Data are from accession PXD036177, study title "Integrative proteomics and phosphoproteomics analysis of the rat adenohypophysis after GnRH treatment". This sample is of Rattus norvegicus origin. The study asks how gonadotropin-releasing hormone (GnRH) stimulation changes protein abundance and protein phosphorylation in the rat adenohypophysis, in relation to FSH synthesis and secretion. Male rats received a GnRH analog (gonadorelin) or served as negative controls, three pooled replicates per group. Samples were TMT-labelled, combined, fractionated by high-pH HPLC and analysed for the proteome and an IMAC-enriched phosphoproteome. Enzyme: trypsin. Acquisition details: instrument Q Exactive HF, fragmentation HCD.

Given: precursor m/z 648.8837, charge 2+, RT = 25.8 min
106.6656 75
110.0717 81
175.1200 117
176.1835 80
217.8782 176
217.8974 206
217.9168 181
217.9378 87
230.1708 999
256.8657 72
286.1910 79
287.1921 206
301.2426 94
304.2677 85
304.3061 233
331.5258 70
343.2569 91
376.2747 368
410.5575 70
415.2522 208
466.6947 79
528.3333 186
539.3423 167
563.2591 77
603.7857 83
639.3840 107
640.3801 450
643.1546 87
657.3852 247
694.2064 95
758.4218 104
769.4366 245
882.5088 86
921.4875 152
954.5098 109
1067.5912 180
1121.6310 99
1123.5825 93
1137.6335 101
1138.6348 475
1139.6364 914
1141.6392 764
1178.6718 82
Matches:
  (tmt)-GQLETYK(tmt) (confident, 99%)
PTMs: a TMT 6/10/11-plex tag on the N-terminus and a TMT 6/10/11-plex tag on K7
Chemical formula: C53[13C]8H99N11[15N]2O17
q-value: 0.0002
Neutral mass: 1295.753 Da
Residues the ladder does not order: none
Peak identities:
- y1, 376.27
- y2, 539.34
- y3, 640.38
- y4, 769.44
- y5, 882.51
- b1, 287.19
- b2, 415.25
- b3, 528.33
- b4, 657.39
- b5, 758.42
- b6, 921.49
- tag ion, 230.17